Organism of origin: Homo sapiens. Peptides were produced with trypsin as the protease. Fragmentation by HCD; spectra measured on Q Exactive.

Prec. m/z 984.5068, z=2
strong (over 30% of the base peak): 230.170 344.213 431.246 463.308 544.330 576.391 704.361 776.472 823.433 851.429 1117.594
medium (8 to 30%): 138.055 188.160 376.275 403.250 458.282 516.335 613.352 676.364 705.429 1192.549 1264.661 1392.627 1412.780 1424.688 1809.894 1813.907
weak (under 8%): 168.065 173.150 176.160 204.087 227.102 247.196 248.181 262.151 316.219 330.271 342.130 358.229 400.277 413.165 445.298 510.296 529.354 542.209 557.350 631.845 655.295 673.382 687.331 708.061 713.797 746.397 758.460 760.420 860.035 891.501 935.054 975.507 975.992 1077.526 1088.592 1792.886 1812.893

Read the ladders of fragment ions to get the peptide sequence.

The neutral mass calculated from the precursor m/z 984.5068 and charge 2+ is 1966.999 Da.

We read the y series from the C-terminus, starting from water plus a proton (19.018):
y1 376.275: +357.257 = K(+229.16)
y2 463.308: +87.033 = S
y3 576.391: +113.083 = L/I
y4 705.429: +129.038 = E
y5 776.472: +71.043 = A
y6 891.501: +115.029 = D
y8 1117.594: +226.093 = possibly E + P
y9 1264.661: +147.067 = F
y10 1424.688: +160.027 = C(+57.02)
Intact peptide (MH+) less the final y ion: 543.32 = possibly Q + W, after taking off the terminal +229.16

b series, N-terminal residue first, counted from a proton (1.007):
b1 344.213: +343.206 = N with the terminal +229.16
b2 431.246: +87.033 = S
b3 544.330: +113.084 = L/I
b4 704.361: +160.031 = C(+57.02)
b5 851.429: +147.068 = F
b7 1077.526: +226.097 = possibly E + P
b8 1192.549: +115.023 = D
b10 1392.627: +200.078 = possibly A + E
Beyond the last b ion, up to the whole peptide (MH+, less water): 557.37 = an open gap

From these steps alone: [TMT6plex]-NSLC[Carbamidomethyl]F{226.097}DAELSK[TMT6plex]. L = Leu or Ile.

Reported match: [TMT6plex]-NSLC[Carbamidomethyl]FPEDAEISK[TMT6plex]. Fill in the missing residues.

- PE: calculated 226.095, observed 226.097
Its calculated mass is 1967.008 Da, and the precursor gives 1966.999.

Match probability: 99%
Ion assignments: 376.275 y(1) | 463.308 y(2) | 576.391 y(3) | 705.429 y(4) | 776.472 y(5) | 891.501 y(6) | 1117.594 y(8) | 1264.661 y(9) | 1424.688 y(10) | 344.213 b(1) | 431.246 b(2) | 544.330 b(3) | 704.361 b(4) | 851.429 b(5) | 1077.526 b(7) | 1192.549 b(8) | 1392.627 b(10) | 445.298 y(2)-H2O | 758.460 y(5)-H2O | 687.331 b(4)-NH3 | 316.219 a(1) | 403.250 a(2) | 516.335 a(3) | 676.364 a(4) | 823.433 a(5) | 975.507 precursor-H2O++ | 975.992 precursor-NH3++ | 227.102 int(PE) | 342.130 int(PED) | 413.165 int(PEDA) | 542.209 int(PEDAE) | 655.295 int(PEDAEI) | 230.170 whole tag